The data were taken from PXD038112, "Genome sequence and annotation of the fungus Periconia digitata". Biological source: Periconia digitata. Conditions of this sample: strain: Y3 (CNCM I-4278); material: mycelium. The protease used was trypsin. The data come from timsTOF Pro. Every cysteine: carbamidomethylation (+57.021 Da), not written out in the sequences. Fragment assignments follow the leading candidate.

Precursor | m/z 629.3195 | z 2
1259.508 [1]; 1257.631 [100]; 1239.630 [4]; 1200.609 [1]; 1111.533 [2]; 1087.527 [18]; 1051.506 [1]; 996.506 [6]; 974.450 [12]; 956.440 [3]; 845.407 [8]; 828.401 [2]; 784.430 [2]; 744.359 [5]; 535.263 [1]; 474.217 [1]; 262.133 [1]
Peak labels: {"y4": 474.22, "y6": 744.36, "y7": 845.41, "y8": 974.45, "y9": 1087.53, "y10": 1200.61, "b7": 784.43, "b9": 996.51, "b10": 1111.53, "y8-H2O": 956.44, "y9-H2O++": 535.26, "precursor": 1257.63}
What it could be:
#1 GIIETNRPDDK | 99%
Error: -9.2 ppm; Explained intensity: 94%; Cleavages seen: 8 of 10; Source protein: PCI domain-containing protein (PDIGIT_LOCUS4688, A0A9W4U8H1); Protein positions: 442-452; Observed mass: 1256.624 Da; Order taken from the database: N6-R7, P8-D9